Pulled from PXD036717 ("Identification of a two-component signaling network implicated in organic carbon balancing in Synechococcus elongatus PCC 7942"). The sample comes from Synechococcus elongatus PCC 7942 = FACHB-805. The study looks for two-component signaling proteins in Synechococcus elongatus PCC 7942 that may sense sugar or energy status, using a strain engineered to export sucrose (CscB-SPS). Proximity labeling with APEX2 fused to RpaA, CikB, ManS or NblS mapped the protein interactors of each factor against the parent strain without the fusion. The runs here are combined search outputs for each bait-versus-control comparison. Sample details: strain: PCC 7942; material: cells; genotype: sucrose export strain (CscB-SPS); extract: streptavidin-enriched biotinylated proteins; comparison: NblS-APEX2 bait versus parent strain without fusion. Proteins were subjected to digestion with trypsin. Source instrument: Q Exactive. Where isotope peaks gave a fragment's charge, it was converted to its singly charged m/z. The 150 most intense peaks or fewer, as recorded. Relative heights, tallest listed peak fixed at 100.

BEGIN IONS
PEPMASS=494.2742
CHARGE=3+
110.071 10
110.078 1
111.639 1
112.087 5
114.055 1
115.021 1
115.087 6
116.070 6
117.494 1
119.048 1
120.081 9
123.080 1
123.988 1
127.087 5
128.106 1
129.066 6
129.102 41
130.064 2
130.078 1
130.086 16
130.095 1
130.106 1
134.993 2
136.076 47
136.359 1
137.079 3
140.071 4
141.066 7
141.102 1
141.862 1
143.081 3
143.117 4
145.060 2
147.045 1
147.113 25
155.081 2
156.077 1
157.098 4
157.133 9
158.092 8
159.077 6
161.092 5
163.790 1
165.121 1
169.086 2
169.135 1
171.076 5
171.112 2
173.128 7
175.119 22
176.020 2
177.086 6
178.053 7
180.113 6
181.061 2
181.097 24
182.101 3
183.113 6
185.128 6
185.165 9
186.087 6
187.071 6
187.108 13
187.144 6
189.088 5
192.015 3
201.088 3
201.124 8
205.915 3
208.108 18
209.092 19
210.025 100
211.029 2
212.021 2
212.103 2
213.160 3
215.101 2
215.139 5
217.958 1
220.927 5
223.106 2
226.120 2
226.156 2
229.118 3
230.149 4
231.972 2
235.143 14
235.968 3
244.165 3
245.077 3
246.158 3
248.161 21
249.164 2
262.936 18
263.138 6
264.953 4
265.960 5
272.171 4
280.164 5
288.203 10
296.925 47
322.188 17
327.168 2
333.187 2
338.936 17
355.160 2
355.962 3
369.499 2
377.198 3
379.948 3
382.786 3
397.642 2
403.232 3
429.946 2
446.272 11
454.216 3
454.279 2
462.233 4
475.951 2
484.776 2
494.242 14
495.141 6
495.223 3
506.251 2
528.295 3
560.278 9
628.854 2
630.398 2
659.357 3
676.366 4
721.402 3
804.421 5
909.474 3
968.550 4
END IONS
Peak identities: 129.102 is y_1-18 | 147.113 is y_1 | 248.161 is y_2 | 209.092 is b_2-17 | 208.108 is b_2-18 | 130.086 is y_1-17 | 116.070 is y_2-17(2+) | 112.087 is imm R-17 | 968.550 is y_8 | 230.149 is y_2-18 | 377.198 is y_3 | 528.295 is y_9(2+) | 249.164 is y_2 isotope | 484.776 is y_8(2+) | 226.120 is b_2
Peptide: QPVTSPLRPQETK, probable
Formula: C64H109N19O21
Monoisotopic mass: 1479.8045 Da
Matched intensity: 19%
Species: Synechococcus elongatus